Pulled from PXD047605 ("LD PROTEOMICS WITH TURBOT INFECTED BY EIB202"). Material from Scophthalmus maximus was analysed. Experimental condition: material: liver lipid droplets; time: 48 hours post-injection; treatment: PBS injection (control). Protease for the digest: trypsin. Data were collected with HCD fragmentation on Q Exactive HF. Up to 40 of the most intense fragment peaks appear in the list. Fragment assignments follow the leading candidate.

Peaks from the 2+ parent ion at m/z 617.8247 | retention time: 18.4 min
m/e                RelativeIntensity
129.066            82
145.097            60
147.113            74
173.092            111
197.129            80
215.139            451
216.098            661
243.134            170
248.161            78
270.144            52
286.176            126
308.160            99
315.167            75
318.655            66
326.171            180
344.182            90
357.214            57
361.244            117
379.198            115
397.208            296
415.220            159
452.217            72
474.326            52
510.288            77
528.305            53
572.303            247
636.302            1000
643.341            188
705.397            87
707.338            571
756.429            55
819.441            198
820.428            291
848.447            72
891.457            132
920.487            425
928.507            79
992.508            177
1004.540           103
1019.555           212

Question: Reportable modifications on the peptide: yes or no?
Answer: Yes, it carries carbamidomethylation on C6.

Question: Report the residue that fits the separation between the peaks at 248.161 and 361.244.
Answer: The step is 113.083; leucine or isoleucine (L/I) has residue mass 113.084 and matches it.

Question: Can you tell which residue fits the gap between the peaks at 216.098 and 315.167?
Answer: Subtraction gives 99.069, which matches the residue mass of valine (V) (99.068).

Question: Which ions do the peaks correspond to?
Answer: [(147.113, "y1"), (216.098, "b2"), (248.161, "y2"), (315.167, "b3"), (361.244, "y3"), (474.326, "y4"), (705.397, "y6"), (819.441, "y7"), (920.487, "y8"), (1019.555, "y9")]

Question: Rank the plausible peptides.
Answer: TNVTNC[Carbamidomethyl]AILTK, probability 0.99

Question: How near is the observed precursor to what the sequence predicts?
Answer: m/z (calc) = 617.8266; error = -3.1 ppm.